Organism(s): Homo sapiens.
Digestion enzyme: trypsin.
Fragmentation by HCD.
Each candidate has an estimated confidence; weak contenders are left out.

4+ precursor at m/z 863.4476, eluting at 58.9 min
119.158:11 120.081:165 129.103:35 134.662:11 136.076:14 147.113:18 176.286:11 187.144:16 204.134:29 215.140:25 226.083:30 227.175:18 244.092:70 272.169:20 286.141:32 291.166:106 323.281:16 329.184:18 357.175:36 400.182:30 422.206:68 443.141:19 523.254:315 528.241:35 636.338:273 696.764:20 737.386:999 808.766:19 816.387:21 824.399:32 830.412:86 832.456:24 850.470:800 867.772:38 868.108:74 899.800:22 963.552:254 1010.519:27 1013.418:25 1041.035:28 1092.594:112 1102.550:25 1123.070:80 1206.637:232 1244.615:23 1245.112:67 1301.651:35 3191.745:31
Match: DGLNQKPEKGENGIRFVNTFNELITITMSGK
Conf.: 99%
Elemental formula: C150H244N42O49S | Calculated mass: 3449.7613 Da | Mass error: -0.0 ppm | Intensity explained: 90% | Taxon: Homo sapiens | Measured neutral mass: 3449.761 Da | Order not shown by the fragments: D1-L3, K6-K9, G10-F20
Annotated peaks:
737.386	y7
850.470	y8
523.254	y5
636.338	y6
963.552	y9
1206.637	y11
120.081	immonium F
1092.594	y10
291.166	y3
1123.070	b20++
868.108	b23+++ isotope
244.092	internal EN
422.206	y4
1245.112	b22++ isotope
867.772	b23+++
357.175	internal NEL
528.241	b5
129.103	y1-H2O
286.141	b3
226.083	internal EN-H2O
400.182	b4
204.134	y2
1010.519	b9
215.140	internal IT
832.456	y8-H2O
1244.615	b22++
227.175	internal LI
147.113	y1
187.144	internal IT-CO